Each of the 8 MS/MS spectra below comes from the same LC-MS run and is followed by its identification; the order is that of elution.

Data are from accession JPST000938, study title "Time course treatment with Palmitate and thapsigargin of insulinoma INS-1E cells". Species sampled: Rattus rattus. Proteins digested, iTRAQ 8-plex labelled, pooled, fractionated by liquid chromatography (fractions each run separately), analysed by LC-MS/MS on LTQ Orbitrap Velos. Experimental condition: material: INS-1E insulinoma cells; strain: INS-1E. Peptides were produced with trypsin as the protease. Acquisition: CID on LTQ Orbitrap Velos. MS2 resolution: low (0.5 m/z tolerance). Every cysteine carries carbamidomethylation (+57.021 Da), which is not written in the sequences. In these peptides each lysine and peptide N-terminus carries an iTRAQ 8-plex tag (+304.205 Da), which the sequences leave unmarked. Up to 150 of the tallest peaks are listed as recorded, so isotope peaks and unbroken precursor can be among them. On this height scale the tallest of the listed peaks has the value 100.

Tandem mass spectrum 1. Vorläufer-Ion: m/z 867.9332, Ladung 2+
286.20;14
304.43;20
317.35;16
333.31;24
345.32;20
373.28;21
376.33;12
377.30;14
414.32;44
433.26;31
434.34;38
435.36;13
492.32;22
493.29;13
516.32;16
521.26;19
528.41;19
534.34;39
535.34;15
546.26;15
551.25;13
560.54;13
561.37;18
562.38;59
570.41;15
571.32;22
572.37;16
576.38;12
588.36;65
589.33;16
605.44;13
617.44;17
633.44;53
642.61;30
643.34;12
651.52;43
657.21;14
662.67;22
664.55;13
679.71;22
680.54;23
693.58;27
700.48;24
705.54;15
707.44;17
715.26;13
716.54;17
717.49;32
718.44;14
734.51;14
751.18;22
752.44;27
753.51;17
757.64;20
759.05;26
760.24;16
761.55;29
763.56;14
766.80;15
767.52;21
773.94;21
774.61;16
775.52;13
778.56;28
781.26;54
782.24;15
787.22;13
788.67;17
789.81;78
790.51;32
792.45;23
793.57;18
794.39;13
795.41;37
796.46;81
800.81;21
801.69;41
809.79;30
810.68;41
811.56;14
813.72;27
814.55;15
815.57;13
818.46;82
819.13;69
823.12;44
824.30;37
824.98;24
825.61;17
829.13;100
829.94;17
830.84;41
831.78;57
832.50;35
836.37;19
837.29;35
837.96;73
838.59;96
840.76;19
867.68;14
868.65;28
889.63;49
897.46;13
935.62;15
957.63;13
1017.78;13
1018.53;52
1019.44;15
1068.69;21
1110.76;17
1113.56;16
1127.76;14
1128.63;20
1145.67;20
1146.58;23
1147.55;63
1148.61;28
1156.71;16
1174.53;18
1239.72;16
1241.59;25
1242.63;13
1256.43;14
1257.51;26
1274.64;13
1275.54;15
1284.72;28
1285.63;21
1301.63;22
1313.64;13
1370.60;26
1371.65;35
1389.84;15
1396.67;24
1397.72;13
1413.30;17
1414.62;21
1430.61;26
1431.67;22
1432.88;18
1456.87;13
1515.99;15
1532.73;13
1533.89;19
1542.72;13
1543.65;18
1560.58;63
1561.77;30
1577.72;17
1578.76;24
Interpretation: EQAQQEEQRER
Probability: 99%
Fragment matches: y4 (588.36) | b7 (1147.55) | b2 (562.38) | b3 (633.44) | b6 (1018.53) | b5 (889.63) | y10(2+) (651.52) | a2 (534.34) | b1 (434.34) | y5 (717.49) | b4 (761.55) | b7 isotope (1148.61) | y10 (1301.63) | y4-NH3 (571.32) | y4 isotope (589.33) | b6 isotope (1019.44) | y4-H2O (570.41) | y5 isotope (718.44) | y2-H2O (286.20) | a3 (605.44) | b1 isotope (435.36)

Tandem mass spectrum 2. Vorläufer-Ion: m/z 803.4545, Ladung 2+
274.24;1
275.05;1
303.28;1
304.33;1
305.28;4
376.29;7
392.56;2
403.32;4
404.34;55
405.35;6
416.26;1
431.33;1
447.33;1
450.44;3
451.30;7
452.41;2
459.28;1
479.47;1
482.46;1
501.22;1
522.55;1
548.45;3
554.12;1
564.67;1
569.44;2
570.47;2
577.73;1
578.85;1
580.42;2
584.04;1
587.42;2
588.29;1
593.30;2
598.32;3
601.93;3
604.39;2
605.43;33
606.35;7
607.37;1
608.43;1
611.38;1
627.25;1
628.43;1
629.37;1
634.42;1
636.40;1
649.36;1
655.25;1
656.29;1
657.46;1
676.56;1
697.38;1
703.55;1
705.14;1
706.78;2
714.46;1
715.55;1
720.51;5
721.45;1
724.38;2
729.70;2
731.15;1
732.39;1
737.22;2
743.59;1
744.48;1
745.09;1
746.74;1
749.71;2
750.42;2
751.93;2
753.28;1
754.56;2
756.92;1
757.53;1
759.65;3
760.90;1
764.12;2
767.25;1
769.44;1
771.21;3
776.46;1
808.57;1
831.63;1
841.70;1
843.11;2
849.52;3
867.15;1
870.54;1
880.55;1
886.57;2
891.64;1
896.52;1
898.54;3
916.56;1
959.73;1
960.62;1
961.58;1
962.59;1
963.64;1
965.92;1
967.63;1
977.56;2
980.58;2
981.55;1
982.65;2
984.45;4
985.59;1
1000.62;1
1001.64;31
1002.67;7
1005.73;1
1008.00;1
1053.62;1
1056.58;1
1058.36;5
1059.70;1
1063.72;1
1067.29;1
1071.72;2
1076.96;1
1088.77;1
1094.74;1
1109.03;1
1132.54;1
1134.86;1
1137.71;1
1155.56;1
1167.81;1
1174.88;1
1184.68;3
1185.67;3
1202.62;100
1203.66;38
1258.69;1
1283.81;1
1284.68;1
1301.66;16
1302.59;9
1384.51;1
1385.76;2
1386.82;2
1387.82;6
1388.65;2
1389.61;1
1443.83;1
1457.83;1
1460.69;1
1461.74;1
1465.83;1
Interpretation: VPQQEDGPK
Probability: 99%
Fragment matches: y8 (1202.62) | b1 (404.34) | y8 isotope (1203.66) | y3 (605.43) | b6 (1001.64) | b6 isotope (1002.67) | y1 (451.30) | a1 (376.29) | y3 isotope (606.35) | b1 isotope (405.35) | y4 (720.51) | y2 (548.45) | y5 (849.52) | y8-H2O (1184.68) | y8(2+) (601.93) | y3-H2O (587.42) | y1 isotope (452.41) | y3-H2O isotope (588.29) | y4 isotope (721.45)

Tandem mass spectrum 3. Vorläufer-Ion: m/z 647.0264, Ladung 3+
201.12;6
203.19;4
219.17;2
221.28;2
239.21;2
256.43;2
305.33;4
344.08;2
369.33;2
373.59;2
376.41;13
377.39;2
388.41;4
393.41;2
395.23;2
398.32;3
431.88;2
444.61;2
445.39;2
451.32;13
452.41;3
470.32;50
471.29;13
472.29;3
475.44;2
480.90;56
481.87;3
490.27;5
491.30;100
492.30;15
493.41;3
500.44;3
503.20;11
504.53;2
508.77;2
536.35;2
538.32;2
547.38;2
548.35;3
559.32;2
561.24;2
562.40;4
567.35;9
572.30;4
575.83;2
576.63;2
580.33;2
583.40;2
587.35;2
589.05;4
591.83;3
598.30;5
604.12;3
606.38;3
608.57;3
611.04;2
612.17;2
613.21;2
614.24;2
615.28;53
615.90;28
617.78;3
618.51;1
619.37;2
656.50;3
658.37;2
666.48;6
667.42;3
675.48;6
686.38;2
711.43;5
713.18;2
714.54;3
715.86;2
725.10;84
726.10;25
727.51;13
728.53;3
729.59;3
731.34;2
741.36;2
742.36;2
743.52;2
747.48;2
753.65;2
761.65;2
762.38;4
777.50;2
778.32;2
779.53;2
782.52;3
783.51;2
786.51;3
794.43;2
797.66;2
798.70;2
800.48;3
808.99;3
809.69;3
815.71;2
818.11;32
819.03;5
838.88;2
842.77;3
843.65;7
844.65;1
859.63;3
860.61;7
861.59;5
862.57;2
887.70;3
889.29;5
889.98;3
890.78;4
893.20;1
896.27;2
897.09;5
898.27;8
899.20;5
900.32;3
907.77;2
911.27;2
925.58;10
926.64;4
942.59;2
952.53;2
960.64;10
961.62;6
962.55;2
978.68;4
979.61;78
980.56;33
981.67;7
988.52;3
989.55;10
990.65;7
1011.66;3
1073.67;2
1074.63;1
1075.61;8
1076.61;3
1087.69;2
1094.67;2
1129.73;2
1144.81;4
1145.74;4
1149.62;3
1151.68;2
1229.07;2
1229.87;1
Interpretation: ADVRVDPSESQK
Probability: 99%
Fragment matches: b2 (491.30) | y10(2+) (725.10) | y6 (979.61) | b6(2+) (480.90) | y6 isotope (980.56) | b2 isotope (492.30) | y1 (451.32) | b1 (376.41) | b6 (960.64) | y3 (666.48) | y9(2+) (675.48) | y11(2+) (782.52) | y1 isotope (452.41) | y3 isotope (667.42) | b1 isotope (377.39) | y7 (1094.67) | y4-H2O (777.50)

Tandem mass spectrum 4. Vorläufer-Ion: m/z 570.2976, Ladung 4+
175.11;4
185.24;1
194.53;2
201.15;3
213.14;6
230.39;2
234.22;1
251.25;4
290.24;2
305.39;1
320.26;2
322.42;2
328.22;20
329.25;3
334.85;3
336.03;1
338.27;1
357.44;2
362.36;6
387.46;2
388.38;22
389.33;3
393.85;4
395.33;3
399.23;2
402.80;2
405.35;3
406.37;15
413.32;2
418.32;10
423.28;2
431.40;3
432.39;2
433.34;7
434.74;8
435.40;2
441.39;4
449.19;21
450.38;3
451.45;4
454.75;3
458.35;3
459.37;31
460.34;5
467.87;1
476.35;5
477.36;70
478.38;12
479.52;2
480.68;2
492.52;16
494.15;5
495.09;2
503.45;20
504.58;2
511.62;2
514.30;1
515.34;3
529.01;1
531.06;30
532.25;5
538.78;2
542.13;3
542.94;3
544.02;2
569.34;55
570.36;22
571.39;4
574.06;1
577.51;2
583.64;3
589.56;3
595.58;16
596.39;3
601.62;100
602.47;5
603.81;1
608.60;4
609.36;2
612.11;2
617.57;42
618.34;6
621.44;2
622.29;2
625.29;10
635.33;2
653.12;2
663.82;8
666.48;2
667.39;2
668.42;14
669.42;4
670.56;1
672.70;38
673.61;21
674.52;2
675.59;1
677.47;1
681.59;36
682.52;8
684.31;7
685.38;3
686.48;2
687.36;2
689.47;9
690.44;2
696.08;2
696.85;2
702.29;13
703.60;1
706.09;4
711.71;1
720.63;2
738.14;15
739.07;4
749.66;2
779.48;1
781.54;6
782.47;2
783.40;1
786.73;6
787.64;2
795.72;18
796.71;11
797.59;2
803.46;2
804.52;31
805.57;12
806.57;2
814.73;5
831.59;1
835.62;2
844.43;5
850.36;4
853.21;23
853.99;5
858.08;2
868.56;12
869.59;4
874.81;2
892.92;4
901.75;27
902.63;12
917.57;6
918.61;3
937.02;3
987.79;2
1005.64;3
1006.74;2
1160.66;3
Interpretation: TAPDDLQDLHSLHLQDR
Probability: 99%
Fragment matches: y15(3+) (601.62) | b2 (477.36) | y10(2+) (617.57) | y11(2+) (681.59) | b2-H2O or b6(2+) (459.37) | b5 (804.52) | y13(3+) or y4 (531.06) | y15(2+) (901.75) | y14(2+) (853.21) | y8(2+) (503.45) | y13(2+) (795.72) | y12(3+) (492.52) | y12(2+) (738.14) | b1 (406.37) | y5 (668.42) | b16(3+) (702.29) | b2 isotope (478.38) | b5 isotope (805.57) | y7 (868.56) | y16(3+) (625.29) | y3 (418.32) | b4 (689.47) | b6 (917.57) | y6 (781.54) | y1 (175.11) | y7 isotope (869.59) | y5 isotope (669.42) | b6 isotope (918.61) | b8 (1160.66) | y8 (1005.64) | y6 isotope (782.47) | b4 isotope (690.44) | y8 isotope (1006.74)

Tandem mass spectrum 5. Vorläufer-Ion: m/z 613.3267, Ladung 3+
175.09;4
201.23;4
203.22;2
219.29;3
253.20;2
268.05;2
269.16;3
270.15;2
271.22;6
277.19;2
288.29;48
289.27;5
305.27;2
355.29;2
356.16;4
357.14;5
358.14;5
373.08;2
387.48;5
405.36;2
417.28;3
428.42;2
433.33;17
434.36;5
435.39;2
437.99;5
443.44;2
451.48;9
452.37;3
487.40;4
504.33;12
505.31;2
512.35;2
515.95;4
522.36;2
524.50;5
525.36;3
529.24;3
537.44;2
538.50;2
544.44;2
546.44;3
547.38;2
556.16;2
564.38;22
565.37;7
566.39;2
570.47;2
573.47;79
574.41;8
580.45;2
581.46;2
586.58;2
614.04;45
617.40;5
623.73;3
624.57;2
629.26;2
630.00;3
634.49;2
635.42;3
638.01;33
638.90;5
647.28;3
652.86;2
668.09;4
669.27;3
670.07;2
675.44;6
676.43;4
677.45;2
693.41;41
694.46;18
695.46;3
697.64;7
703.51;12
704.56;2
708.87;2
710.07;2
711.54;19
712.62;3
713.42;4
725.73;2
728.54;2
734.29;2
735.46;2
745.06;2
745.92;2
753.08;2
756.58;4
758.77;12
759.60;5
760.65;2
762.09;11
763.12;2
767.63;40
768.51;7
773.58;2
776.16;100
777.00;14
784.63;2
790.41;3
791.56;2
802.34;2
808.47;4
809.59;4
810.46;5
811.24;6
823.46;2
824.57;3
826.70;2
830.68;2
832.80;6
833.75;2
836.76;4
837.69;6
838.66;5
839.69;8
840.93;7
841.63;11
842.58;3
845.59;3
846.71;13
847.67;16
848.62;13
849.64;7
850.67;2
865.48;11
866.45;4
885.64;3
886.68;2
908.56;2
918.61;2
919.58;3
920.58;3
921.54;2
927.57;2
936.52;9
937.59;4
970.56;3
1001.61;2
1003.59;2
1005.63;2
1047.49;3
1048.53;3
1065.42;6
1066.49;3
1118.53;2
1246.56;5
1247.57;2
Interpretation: QALREAGDEFELR
Probability: 99%
Fragment matches: b11(2+) (776.16) | b8(2+) (573.47) | y2 (288.29) | y5 (693.41) | b9(2+) (638.01) | y4 (564.38) | b10(2+) (711.54) | y5 isotope (694.46) | b1 (433.33) | b2 (504.33) | y12(2+) (703.51) | y7 (865.48) | y8 (936.52) | y4 isotope (565.37) | y5-H2O (675.44) | b1 isotope (434.36) | b3 (617.40) | b4-NH3 (756.58) | y6 (808.47) | y8 isotope (937.59) | y7 isotope (866.45) | y1 (175.09) | y3 (417.28) | b2 isotope (505.31)

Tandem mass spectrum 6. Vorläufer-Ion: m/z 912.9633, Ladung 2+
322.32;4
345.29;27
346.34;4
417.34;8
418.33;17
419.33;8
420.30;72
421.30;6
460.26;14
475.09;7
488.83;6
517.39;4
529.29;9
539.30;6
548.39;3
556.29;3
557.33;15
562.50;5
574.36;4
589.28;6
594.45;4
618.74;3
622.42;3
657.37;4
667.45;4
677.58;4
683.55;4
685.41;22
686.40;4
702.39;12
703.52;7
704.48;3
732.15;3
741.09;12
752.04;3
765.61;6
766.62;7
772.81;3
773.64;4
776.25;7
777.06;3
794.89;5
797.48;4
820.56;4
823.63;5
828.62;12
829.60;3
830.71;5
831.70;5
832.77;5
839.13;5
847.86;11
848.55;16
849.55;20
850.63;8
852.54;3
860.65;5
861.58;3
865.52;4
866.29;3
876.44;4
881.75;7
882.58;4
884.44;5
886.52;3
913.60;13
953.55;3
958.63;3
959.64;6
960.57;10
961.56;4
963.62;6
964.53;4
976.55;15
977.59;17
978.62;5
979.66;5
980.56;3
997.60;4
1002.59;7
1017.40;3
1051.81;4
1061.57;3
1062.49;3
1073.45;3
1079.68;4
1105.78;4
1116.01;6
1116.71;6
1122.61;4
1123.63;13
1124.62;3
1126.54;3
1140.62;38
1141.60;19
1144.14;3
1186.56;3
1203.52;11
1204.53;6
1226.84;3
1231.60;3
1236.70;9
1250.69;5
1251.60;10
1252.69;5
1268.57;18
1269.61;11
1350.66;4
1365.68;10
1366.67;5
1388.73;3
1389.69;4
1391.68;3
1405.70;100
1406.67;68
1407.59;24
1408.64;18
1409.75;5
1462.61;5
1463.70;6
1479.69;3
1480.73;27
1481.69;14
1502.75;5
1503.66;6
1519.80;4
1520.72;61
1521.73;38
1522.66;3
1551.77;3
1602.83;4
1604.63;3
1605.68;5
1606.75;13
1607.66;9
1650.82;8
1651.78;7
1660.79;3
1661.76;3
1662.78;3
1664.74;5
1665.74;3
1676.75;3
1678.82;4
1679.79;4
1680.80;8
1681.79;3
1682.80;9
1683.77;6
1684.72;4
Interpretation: DHQYQFLEDAVR
Probability: 99%
Fragment matches: y11 (1405.70) | b1 (420.30) | y11 isotope (1406.67) | y9 (1140.62) | y3 (345.29) | b9 (1480.73) | b3 (685.41) | y7 (849.55) | y9 isotope (1141.60) | y10 (1268.57) | y8 (977.59) | b4 (848.55) | b5 (976.55) | b2 (557.33) | y4 (460.26) | b9 isotope (1481.69) | b6 (1123.63) | b9(2+) (741.09) | y6 (702.39) | y10 isotope (1269.61) | y8-NH3 (960.57) | y10-NH3 (1251.60) | b8 (1365.68) | b7 (1236.70) | a2 (529.29) | b11 (1650.82) | y7 isotope (850.63) | b11 isotope (1651.78) | y5 (589.28) | b1 isotope (421.30) | b2-H2O (539.30) | b9-NH3 (1463.70) | b8 isotope (1366.67) | y10-H2O (1250.69) | y8 isotope (978.62) | y10-NH3 isotope (1252.69) | a4 (820.56) | b3 isotope (686.40) | a3 (657.37) | y8-NH3 isotope (961.56) | b3-H2O (667.45) | y9-H2O (1122.61) | b10 (1551.77) | y11-NH3 (1388.73) | b6 isotope (1124.62)

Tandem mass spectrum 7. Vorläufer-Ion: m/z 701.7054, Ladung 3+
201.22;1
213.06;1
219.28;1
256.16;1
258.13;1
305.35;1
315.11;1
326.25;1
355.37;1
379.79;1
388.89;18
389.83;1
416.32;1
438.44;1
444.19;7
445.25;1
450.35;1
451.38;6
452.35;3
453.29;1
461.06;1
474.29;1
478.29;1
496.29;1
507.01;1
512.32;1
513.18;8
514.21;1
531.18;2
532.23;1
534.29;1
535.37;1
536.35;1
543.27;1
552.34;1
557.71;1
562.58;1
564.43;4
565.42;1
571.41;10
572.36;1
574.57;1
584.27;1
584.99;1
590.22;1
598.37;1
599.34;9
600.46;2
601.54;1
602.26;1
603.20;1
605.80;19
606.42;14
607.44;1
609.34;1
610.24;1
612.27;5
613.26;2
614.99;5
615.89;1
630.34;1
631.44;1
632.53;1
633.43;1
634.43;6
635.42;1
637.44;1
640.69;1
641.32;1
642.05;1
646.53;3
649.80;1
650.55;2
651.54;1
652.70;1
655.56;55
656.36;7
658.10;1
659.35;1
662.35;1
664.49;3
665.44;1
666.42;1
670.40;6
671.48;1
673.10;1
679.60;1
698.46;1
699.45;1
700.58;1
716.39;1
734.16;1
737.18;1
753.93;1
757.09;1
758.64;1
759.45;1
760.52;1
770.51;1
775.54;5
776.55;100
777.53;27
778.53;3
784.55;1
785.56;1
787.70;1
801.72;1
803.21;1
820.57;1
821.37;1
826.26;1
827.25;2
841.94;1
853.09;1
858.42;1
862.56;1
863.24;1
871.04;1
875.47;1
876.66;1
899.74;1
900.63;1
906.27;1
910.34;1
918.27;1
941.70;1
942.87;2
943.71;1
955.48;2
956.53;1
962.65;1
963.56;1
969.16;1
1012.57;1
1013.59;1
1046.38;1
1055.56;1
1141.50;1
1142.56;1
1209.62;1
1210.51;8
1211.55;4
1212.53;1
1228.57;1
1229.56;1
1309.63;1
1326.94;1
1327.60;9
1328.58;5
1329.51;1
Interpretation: M[Oxidation]FVPCGESVPDLK
Probability: 99%
Fragment matches: y4 (776.55) | y4 isotope (777.53) | b8-H2O(2+) (605.80) | y4(2+) (388.89) | a2 or b7(2+) (571.41) | b9 (1327.60) | b2 (599.34) | b8-H2O (1210.51) | y1 (451.38) | a3 (670.40) | b8(2+) (614.99) | b9 isotope (1328.58) | y2 (564.43) | b8-H2O isotope (1211.55) | b9(2+) (664.49) | b5 (955.48) | b2 isotope (600.46) | y2 isotope (565.42) | b5 isotope (956.53)

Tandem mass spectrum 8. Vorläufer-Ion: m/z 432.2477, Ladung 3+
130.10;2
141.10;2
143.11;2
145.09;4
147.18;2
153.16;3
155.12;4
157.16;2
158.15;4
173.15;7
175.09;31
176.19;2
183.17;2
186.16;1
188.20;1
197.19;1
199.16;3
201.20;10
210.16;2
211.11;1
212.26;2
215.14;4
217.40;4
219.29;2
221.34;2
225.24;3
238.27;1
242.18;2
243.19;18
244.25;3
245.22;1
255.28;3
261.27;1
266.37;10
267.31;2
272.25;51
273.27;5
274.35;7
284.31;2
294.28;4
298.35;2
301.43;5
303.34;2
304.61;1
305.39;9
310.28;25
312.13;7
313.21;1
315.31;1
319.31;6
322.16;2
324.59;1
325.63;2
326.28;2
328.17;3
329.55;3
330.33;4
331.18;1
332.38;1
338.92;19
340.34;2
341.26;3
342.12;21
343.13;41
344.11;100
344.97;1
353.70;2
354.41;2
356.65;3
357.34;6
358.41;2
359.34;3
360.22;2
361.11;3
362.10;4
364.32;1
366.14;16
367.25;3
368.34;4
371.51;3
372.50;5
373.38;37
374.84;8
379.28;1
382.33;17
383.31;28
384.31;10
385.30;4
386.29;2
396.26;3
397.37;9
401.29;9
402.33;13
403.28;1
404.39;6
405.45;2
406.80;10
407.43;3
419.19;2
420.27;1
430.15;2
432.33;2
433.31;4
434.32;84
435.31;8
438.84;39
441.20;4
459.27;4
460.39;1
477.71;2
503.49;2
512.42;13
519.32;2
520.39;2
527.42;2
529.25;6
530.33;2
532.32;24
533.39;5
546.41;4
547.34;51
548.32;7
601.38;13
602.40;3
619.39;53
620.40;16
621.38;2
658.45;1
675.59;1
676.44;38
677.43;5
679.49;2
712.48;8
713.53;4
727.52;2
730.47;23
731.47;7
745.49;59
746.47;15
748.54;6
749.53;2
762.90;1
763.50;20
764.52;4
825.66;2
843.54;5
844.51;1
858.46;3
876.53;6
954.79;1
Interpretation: ELESLFPR
Probability: 99%
Fragment matches: b1 (434.32) | b4-H2O (745.49) | y5 (619.39) | b2 (547.34) | y2 (272.25) | b5(2+) (438.84) | b3 (676.44) | b4-H2O(2+) (373.38) | y1 (175.09) | y5(2+) (310.28) | y4 (532.32) | y6-H2O (730.47) | b4 (763.50) | b3(2+) (338.92) | b4(2+) (382.33) | y5 isotope (620.40) | b4-H2O isotope (746.47) | y3-NH3 (402.33) | y5-H2O (601.38) | b6(2+) (512.42) | y3-H2O (401.29) | y6(2+) (374.84) | b1 isotope (435.31) | y6-H2O isotope (731.47) | b2 isotope (548.32) | y6 (748.54) | b5 (876.53) | b3 isotope (677.43) | y4 isotope (533.39) | b4 isotope (764.52) | y1-NH3 (158.15) | y6 isotope (749.53) | y3-NH3 isotope (403.28)